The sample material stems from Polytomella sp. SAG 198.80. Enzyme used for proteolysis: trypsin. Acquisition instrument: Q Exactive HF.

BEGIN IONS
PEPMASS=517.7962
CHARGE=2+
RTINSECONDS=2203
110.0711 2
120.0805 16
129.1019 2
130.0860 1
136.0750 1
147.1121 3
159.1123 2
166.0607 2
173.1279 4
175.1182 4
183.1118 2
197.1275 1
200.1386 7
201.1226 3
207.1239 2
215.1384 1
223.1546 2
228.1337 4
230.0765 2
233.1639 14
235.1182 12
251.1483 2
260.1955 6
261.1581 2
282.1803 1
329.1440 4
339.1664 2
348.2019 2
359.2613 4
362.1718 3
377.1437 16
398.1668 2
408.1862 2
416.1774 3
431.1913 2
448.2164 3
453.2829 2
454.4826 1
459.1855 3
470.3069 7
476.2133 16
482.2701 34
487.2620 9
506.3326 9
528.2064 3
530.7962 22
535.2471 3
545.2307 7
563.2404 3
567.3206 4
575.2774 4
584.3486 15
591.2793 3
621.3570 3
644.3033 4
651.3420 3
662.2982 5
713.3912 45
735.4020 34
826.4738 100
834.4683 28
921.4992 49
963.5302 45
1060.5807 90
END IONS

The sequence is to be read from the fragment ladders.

Neutral mass 1033.578 Da (precursor m/z 517.7962, 2+).

Start at 19.018 (water plus a proton) and follow the y series from the C-terminus:
y1 147.1121: +128.0943 = K
y2 260.1955: +113.0834 = L/I
y3 359.2613: +99.0658 = V
y4 506.3326: +147.0713 = F
y5 621.3570: +115.0244 = D
y6 735.4020: +114.0450 = N
y7 834.4683: +99.0663 = V
y8 921.4992: +87.0309 = S
Spacing between the final y ion and MH+: 113.09 = L/I

With a calculated mass of 1033.581 Da, LSVNDFVIK is the matched peptide. Caveat: nothing in these steps tells L from I.

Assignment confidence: 99%
Interpreted peaks: F immonium = 120.08; y1-18 = 129.10; y1-17 = 130.09; y1 = 147.11; a2 = 173.13; b2-18 = 183.11; b2 = 201.12; y2 = 260.20; b3-18 = 282.18; VND internal = 329.14; y3 = 359.26; DFV internal = 362.17; NDF internal = 377.14; SVND internal = 416.18; VNDF internal = 476.21; y4 = 506.33; y5 = 621.36; y6 = 735.40; y7 = 834.47; y8 = 921.50